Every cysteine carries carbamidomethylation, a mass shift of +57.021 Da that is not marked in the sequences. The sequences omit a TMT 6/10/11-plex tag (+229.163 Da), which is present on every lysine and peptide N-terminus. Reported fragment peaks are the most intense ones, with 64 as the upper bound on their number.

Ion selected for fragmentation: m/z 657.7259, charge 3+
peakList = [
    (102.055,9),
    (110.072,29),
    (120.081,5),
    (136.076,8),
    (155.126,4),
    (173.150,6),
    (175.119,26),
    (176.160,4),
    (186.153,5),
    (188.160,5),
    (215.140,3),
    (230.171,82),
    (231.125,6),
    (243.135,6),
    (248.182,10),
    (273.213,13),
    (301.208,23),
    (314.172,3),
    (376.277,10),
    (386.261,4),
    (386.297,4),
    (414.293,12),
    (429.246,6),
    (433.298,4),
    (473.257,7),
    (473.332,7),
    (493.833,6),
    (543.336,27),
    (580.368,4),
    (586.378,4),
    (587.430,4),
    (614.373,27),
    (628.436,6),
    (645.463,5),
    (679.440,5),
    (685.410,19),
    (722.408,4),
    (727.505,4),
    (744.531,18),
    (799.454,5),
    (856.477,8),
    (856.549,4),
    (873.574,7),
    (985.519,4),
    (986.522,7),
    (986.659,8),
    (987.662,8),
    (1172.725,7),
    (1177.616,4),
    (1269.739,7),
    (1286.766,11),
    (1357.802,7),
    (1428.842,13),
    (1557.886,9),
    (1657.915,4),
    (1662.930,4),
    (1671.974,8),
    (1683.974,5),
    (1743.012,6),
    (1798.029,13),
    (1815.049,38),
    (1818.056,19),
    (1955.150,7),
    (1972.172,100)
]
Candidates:
#1 ALEAANGELEVKIR	99%
Modified residues: only the fixed ones; Molecular formula: C81[13C]8H153N21[15N]2O26; Mass error: -0.4 ppm; Intensity explained: 53%; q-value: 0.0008; Order not shown by the fragments: none
Ions assigned: 102.055 is imm. E | 175.119 is y1 | 230.171 is tag ion | 273.213 is a1 | 301.208 is b1 | 314.172 is int LEA | 386.297 is a2 | 414.293 is b2 | 493.833 is y6++ | 543.336 is b3 | 586.378 is a4 | 614.373 is b4 | 628.436 is y3-NH3 | 645.463 is y3 | 685.410 is b5 | 727.505 is y4-NH3 | 744.531 is y4 | 799.454 is b6 | 856.477 is b7 | 856.549 is y5-NH3 | 873.574 is y5 | 985.519 is b8 | 986.659 is y6 | 987.662 is y6 M+1 | 1172.725 is y8 | 1269.739 is y9-NH3 | 1286.766 is y9 | 1357.802 is y10 | 1428.842 is y11 | 1557.886 is y12 | 1683.974 is b12

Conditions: The sample originates from Homo sapiens. Digestion was done with trypsin. Instrument: Q Exactive HF-X. Processing: isotope clusters collapsed and converted to charge 1; other peaks left as measured.